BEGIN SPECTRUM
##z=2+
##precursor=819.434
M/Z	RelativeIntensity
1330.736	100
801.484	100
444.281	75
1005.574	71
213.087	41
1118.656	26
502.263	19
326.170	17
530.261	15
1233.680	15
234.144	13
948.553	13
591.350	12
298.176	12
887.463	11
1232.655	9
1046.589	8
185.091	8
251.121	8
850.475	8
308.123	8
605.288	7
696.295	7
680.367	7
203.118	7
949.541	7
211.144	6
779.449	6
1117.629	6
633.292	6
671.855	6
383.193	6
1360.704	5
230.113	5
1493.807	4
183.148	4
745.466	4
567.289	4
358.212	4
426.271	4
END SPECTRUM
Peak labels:
ion	m/z
y2 +SK	234.144
y4 +PL	444.281
y5 +F	591.350
y7 +PL	801.484
y8 +F	948.553
y9 +G	1005.574
y10 +I	1118.656
y11 +D	1233.680
y12 +P	1330.736
y13 +Y	1493.807
b3 +SGY	308.123
b6 +PDI	633.292
y4-H2O	426.271
a6	605.288
internal PL-CO	183.148
internal PD-CO	185.091
internal PL	211.144
internal PD	213.087
internal PLS	298.176
internal PDI	326.170
internal FPL	358.212
internal PDIG	383.193
internal PDIGF	530.261
Potential peptides:
1. SGYPDIGFPLFPLSK | confident
Modified residues: none
Elemental formula: C80H116N16O21
Monoisotopic mass: 1636.8501 Da
Share of listed intensity explained: 82%
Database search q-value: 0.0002
Protein match: (E3-independent) E2 ubiquitin-conjugating enzyme (UBE2O, Q9C0C9)
Precursor neutral mass: 1636.853 Da

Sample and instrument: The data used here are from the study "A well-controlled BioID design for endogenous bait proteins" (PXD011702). Organism: Homo sapiens. Sample details: strain: HCT116; material: cells; treatment: doxorubicin and biotin; dose: doxorubicin 1 µM; biotin 50 µM; time: 24 h; medium: McCoy's 5A with dialyzed FBS; extract: streptavidin enrichment of biotinylated proteins. Digestion of the proteins employed trypsin. The measurements were made on Q Exactive. Fragment peaks have been charge-reduced to 1+ wherever their charge could be determined.